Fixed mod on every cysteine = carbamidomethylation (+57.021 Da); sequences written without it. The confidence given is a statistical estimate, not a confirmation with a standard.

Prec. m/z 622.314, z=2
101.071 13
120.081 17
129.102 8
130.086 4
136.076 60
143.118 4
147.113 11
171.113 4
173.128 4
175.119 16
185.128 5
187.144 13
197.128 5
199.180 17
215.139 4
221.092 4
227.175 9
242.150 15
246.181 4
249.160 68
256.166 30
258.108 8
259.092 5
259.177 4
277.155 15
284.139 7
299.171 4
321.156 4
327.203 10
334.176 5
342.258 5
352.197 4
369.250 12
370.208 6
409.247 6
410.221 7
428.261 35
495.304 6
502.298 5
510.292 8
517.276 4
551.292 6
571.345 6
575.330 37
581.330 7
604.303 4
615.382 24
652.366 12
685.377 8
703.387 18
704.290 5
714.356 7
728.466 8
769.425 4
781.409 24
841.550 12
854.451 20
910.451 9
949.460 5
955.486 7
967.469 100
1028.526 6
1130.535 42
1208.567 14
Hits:
#1 IYGEEAATYVK [99%]
PTMs: none | Monoisotopic mass: 1242.6132 Da | Matched intensity: 46% | Bond coverage: 10 of 10 | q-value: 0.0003 | Residues whose order the peaks leave open: none
Assigned peaks: 129.102 (y1-H2O), 130.086 (y1-NH3), 136.076 (imm. Y), 147.113 (y1), 221.092 (internal-YG), 246.181 (y2), 249.160 (a2), 259.092 (internal-EE), 277.155 (b2), 334.176 (b3), 409.247 (y3), 510.292 (y4), 581.330 (y5), 652.366 (y6), 781.409 (y7), 910.451 (y8), 949.460 (y9-H2O), 967.469 (y9), 1130.535 (y10)

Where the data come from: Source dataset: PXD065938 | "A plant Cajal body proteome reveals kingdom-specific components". The sample material stems from Nicotiana benthamiana. Conditions of this sample: material: leaf nuclear fractions and isolated Cajal bodies; extract: fluorescence-activated sorted nuclei and particles, crosslink reversed; method: label-free, Orbitrap Exploris 480, top20 HCD; pooled peak list. Protein digestion was performed with trypsin. Where isotope peaks gave a fragment's charge, it was converted to its singly charged m/z.